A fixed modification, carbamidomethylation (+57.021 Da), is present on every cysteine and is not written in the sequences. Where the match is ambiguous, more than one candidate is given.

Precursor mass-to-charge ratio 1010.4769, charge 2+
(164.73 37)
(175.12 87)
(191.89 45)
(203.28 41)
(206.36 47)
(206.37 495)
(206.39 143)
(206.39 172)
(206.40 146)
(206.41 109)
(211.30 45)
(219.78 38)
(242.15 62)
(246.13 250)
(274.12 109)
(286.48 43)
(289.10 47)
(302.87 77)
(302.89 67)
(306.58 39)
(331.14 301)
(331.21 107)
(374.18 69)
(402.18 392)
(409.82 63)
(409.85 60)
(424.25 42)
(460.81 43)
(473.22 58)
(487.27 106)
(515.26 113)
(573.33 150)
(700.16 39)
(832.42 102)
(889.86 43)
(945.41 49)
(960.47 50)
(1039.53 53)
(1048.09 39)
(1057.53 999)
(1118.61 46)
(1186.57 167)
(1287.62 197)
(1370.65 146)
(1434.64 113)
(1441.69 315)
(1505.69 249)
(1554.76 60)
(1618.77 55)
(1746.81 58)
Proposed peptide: CIGAIAM[Oxidation]TEPGAGSDLQ[Deamidated]GVR
Posterior probability: 98%
Modifications: oxidation on M7 and deamidation on Q17 | Formula: C82H138N24O31S2 | Calculated mass: 2018.9401 Da | Error: -0.4 ppm | Share of listed intensity explained: 66% | Cleavages seen: 13 of 19 | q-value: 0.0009 | Source protein: Long-chain specific acyl-CoA dehydrogenase, mitochondrial (Acadl, P51174) | Taxon: Mus musculus | Precursor neutral mass: 2018.939 Da | Order taken from the database: C1-I2, G11-A12, G13-D15, L16-Q17, G18-V19
Marked peaks: 1057.53 (y11), 402.18 (b4), 1441.69 (y15-CH4SO), 331.14 (b3), 246.13 (a2), 1505.69 (y15), 1287.62 (y13), 1186.57 (y12), 573.33 (y5), 1370.65 (y14-CH4SO), 1434.64 (y14), 515.26 (b5), 274.12 (b2), 331.21 (y3), 487.27 (a5), 832.42 (y8), 175.12 (y1), 374.18 (a4), 242.15 (internal IGA), 1746.81 (y18), 1618.77 (y16), 960.47 (y10), 945.41 (b9-H2O)

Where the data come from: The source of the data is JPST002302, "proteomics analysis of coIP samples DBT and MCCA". Sample from Mus musculus. Sample conditions: genotype: wild type; treatment: IgG control pull-down. Digestion protease: trypsin. MS2 spectra: HCD, acquired on Q Exactive.